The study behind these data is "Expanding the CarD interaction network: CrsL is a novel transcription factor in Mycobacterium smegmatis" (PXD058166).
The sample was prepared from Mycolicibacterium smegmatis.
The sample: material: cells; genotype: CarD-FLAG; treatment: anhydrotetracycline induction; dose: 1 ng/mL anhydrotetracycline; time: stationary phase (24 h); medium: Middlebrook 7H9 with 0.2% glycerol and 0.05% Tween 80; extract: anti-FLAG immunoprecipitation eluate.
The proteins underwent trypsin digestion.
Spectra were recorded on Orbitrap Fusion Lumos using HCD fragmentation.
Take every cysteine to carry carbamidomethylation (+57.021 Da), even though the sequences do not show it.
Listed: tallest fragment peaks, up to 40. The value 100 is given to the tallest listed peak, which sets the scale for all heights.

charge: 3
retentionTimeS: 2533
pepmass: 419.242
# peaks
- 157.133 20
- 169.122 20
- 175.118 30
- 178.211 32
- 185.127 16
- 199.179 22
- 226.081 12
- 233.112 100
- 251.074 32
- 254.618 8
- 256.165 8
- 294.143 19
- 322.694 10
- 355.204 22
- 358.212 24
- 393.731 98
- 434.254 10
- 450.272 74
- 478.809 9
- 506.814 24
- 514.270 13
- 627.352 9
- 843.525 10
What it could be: {"ENLLAALAERR": 0.99}
Matched intensity: 54%; Bonds covered: 6 of 10; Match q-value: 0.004; Order taken from the database: E1-N2, L7-R10
Peak assignments:
393.731 → y7 2+
450.272 → y8 2+
175.118 → y1
506.814 → y9 2+
358.212 → y6 2+
157.133 → LA-CO internal
185.127 → LA internal
514.270 → y4-NH3
226.081 → b2-H2O
322.694 → y5 2+
627.352 → y5-NH3
256.165 → LAA internal